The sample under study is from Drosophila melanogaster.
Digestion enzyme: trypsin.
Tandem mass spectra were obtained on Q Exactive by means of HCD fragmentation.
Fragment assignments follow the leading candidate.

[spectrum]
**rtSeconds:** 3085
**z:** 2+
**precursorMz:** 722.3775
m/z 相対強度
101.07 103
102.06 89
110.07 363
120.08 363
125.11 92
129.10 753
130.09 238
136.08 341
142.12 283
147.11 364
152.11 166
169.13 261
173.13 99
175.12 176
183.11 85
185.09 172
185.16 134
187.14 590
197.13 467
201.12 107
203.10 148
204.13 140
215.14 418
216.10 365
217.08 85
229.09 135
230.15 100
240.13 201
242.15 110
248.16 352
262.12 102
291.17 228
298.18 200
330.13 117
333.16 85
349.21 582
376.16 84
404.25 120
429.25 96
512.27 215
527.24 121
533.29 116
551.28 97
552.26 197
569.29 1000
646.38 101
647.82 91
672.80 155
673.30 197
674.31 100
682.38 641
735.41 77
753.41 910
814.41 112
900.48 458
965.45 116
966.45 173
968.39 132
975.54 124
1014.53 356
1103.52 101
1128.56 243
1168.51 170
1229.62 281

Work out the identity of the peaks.
ion	m/z
immonium F	120.08
y(1)-H2O+	129.10
y(1)-NH3+	130.09
immonium Y	136.08
y(1)+	147.11
internal TT-H2O	185.09
a(2)+	187.14
b(2)-H2O+	197.13
internal TT	203.10
b(2)+	215.14
internal TN	216.10
internal NN	229.09
y(2)-H2O+	230.15
internal ALG	242.15
y(2)+	248.16
internal NF	262.12
b(3)-H2O+	298.18
internal NFA	333.16
y(3)+	349.21
internal NNF	376.16
y(4)+	512.27
b(5)-NH3+	527.24
y(5)-H2O+	551.28
y(5)+	569.29
b(6)-NH3+	674.31
y(6)+	682.38
y(7)+	753.41
y(8)+	900.48
y(9)+	1014.53
y(10)+	1128.56
y(11)+	1229.62

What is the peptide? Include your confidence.
LTTNNFALGYTTK (99%)

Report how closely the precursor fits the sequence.
m/z (calc) = 722.3775; error = -0.1 ppm.

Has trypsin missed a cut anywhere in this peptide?
Count: 0.